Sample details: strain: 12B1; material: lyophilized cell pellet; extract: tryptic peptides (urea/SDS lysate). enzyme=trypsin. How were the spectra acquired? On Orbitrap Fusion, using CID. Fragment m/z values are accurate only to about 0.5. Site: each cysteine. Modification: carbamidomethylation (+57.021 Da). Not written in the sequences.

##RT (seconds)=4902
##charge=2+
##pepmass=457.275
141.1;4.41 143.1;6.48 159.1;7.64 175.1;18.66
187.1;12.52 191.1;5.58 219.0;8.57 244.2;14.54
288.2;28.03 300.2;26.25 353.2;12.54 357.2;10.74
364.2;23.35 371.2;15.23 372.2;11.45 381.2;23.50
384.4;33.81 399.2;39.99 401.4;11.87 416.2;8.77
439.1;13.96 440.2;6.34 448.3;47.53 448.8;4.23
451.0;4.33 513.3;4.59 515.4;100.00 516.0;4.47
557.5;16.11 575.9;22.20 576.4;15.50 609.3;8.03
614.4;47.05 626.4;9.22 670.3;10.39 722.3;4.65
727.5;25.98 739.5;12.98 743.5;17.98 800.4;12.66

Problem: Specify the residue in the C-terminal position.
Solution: R (arginine).

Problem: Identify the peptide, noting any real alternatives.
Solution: ADLVNILR (near certain)

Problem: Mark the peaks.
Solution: 175.1 is y1 +R; 288.2 is y2 +L; 401.4 is y3 +I; 515.4 is y4 +N; 614.4 is y5 +V; 727.5 is y6 +L; 364.2 is y6++; 187.1 is b2 +AD; 300.2 is b3 +L; 399.2 is b4 +V; 513.3 is b5 +N; 626.4 is b6 +I; 739.5 is b7 +L; 381.2 is b4-H2O; 609.3 is b6-NH3; 722.3 is b7-NH3; 159.1 is a2; 448.3 is precursor-H2O++